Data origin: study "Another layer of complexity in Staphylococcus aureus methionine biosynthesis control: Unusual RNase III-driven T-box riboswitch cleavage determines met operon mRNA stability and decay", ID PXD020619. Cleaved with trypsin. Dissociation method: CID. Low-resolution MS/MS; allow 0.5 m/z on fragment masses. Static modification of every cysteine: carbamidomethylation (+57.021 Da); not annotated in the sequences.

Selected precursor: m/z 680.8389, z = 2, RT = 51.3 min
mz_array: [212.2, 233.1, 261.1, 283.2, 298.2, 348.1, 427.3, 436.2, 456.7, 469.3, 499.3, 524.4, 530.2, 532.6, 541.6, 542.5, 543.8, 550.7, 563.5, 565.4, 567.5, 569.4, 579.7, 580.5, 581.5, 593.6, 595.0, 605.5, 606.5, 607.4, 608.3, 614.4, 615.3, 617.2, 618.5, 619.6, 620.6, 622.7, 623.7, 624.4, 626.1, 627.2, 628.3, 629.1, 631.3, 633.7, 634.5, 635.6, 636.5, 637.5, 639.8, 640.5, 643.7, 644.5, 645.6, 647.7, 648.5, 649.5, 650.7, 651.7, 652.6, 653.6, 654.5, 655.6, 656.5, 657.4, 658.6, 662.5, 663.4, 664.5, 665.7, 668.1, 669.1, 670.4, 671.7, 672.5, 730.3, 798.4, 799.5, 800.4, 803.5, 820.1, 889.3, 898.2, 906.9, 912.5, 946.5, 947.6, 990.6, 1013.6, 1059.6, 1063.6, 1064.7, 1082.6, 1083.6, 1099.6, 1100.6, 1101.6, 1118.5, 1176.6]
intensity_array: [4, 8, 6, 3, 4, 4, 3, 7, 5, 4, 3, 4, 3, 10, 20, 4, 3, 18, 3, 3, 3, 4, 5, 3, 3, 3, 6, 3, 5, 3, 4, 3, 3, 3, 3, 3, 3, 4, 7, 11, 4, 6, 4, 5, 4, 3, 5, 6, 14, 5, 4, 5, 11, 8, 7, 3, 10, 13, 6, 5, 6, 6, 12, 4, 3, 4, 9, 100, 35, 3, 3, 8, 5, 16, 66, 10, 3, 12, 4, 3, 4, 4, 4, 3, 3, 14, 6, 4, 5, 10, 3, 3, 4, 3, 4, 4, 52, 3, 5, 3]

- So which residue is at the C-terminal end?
  Arginine (R)

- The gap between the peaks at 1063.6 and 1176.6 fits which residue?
  The gap is 113.0, which matches leucine or isoleucine (L/I), residue mass 113.1.

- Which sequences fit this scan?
  IFSTNQENELR[Label:13C(6)15N(4)] - 0.99

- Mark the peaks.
  233.1 a2; 261.1 b2; 298.2 y2; 427.3 y3; 541.6 y4; 542.5 y4 13C; 550.7 y9^2; 624.4 y10^2; 670.4 y5; 671.7 prec-18^2; 798.4 y6; 799.5 y6 13C; 912.5 y7; 1013.6 y8; 1063.6 b9; 1082.6 y9-18; 1083.6 y9-17; 1100.6 y9; 1101.6 y9 13C; 1176.6 b10

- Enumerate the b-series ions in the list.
  b2, b9 and b10.

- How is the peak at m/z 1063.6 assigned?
  m/z 1063.6 is due to b9, that is, the first 9 residues (IFSTNQENE), charge 1+.

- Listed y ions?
  y2, y3, y4, y5, y6, y7, y8, y9 and y10.

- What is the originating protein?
  Phosphoribosylaminoimidazole-succinocarboxamide synthase (purC, A6QFS5), residues 12 to 22.